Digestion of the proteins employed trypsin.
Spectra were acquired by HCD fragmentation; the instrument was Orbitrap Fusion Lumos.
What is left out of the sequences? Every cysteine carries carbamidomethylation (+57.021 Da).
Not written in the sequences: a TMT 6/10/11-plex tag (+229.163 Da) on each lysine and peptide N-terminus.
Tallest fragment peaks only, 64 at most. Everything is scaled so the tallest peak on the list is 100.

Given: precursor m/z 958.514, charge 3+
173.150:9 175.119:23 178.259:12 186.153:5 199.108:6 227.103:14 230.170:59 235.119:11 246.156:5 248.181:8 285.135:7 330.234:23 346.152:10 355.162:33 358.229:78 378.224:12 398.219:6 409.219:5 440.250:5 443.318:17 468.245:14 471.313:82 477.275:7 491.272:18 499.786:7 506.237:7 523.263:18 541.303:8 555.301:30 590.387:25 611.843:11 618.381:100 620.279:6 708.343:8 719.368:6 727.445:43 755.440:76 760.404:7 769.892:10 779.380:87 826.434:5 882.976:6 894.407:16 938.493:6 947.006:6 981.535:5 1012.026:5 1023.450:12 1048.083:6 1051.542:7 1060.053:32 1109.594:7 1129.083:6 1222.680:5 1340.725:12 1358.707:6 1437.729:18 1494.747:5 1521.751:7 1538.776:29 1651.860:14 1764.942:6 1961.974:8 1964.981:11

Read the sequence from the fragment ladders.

Charge 3+ and m/z 958.514 put the neutral mass of the precursor at 2872.520 Da.

y-ion ladder, read starting at the C-terminus, from H2O plus a proton (19.018):
y1 175.119: +156.101 = R
y2 246.156: +71.037 = A
y3 409.219: +163.063 = Y
y4 523.263: +114.044 = N
y6 708.343: +185.080 = possibly A + N, or G + Q (order not shown)
y7 779.380: +71.037 = A
y8 894.407: +115.027 = D
y9 1023.450: +129.043 = E
y11 1437.729: +414.279 = possibly G + K(+229.16) (order not shown)
y12 1538.776: +101.047 = T
y13 1651.860: +113.084 = L/I
y14 1764.942: +113.082 = L/I
End of the y ladder to MH+: 1108.59 = a stretch that the mass alone does not identify

In the b series, reading runs from the N-terminus and begins at a proton (1.007):
b1 358.229: +357.222 = Q with the terminal +229.16
b2 471.313: +113.084 = L/I
b3 618.381: +147.068 = F
b4 755.440: +137.059 = H
b6 981.535: +226.095 = possibly E + P (order not shown)
b7 1109.594: +128.059 = Q
b8 1222.680: +113.086 = L/I

The steps fix QLFH<gap 226.095>QLLT<gap 414.279>EDA<gap 185.080>NYAR, where a mass stands for residues that they leave open. L stands for leucine or isoleucine, which have the same mass.

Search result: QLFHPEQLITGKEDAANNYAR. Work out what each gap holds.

Gap 226.095 -> PE (226.095)
Gap 414.279 -> GK(tmt) (414.279)
Gap 185.080 -> AN (185.080)
The whole peptide comes to 2872.524 Da, against 2872.520 measured.

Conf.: 0.99
Ion assignments:
y1+ 175.119
y2+ 246.156
y3+ 409.219
y4+ 523.263
y6+ 708.343
y7+ 779.380
y8+ 894.407
y9+ 1023.450
y11+ 1437.729
y11++ 719.368
y12+ 1538.776
y12++ 769.892
y13+ 1651.860
y13++ 826.434
y14+ 1764.942
y14++ 882.976
y15++ 947.006
y17++ 1060.053
b1+ 358.229
b2+ 471.313
b3+ 618.381
b4+ 755.440
b4++ 378.224
b6+ 981.535
b6++ 491.272
b7+ 1109.594
b7++ 555.301
b8+ 1222.680
b8++ 611.843
b14++ 1048.083
y4-NH3+ 506.237
y5-NH3+ 620.279
y12-NH3+ 1521.751
y15-NH3++ 938.493
y17-NH3++ 1051.542
a1+ 330.234
a2+ 443.318
a3+ 590.387
a4+ 727.445
internal-PE-CO 199.108
internal-PE 227.103
internal-HP 235.119
internal-FH 285.135
internal-PEQ 355.162
internal-LFH 398.219
internal-PEQL 468.245
whole tag 230.170